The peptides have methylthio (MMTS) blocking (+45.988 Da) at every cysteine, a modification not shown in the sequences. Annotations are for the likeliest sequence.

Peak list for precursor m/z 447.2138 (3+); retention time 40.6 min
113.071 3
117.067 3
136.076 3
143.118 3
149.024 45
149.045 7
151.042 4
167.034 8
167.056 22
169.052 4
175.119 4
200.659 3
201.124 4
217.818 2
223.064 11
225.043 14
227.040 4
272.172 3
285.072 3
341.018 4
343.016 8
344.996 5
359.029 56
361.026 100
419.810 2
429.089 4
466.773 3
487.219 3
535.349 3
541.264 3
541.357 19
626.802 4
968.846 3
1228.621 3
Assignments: [(117.067, "a2"), (136.076, "imm. Y"), (175.119, "y1"), (272.172, "y2"), (466.773, "y7(2+)"), (541.264, "y8(2+)"), (541.357, "y4"), (626.802, "y10(2+)")]
Peptide call: SGNCYLDIRPR
Confidence: highly likely
Chemical formula: C55H90N18O17S2
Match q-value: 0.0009
Precursor neutral mass: 1338.620 Da
Stretches of unproven order: G2-N3, Y5-D7, I8-R9

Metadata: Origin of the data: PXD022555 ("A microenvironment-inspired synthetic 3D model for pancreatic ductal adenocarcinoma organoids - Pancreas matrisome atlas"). Material from Mus musculus was analysed. ECM proteins solubilised in urea/SDS, reduced (TCEP), alkylated (MMTS), deglycosylated (PNGaseF), S-Trap trypsin digestion, C18 desalting; nano-LC C18 70 min gradient, Q Exactive HF-X data-dependent MS2, label-free quantification, repeated injections. Recorded for this sample: strain: C57BL/6; material: pancreas; health: normal; extract: extracellular matrix proteins. Protease for the digest: trypsin. Which instrument? Q Exactive HF-X.